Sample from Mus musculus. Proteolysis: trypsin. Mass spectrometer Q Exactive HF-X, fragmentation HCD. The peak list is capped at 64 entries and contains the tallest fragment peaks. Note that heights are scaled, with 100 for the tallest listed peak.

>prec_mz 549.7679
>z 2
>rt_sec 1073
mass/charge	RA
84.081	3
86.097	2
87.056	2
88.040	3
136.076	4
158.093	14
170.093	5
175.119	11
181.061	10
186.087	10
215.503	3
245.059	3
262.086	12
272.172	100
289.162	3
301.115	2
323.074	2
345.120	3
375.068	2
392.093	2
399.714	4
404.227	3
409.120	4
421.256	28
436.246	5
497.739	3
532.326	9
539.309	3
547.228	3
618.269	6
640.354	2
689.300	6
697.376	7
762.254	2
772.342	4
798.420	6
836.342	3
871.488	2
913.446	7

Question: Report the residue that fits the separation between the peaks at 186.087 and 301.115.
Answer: With a residue mass of 115.027, aspartate (D) matches the gap of 115.028.

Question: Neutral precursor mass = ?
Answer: 1097.521 Da [(m/z − 1.00728) × 2].

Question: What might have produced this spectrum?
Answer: NADTGTHLNR
Posterior probability: 99%
Next best: none close

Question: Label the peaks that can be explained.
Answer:
y1 +R 175.119
y2 +N 289.162
y4 +HL 539.309
y5 +T 640.354
y6 +G 697.376
y7 +T 798.420
y7^2 399.714
y8 +D 913.446
b2 +NA 186.087
b3 +D 301.115
a1 87.056
a2 158.093
imm. L/I 86.097
imm. D 88.040

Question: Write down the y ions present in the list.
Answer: y1, y2, y4, y5, y6, y7 and y8.

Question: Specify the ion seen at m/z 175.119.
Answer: The peak at m/z 175.119 belongs to y1, i.e. the last residue (R), charge 1+.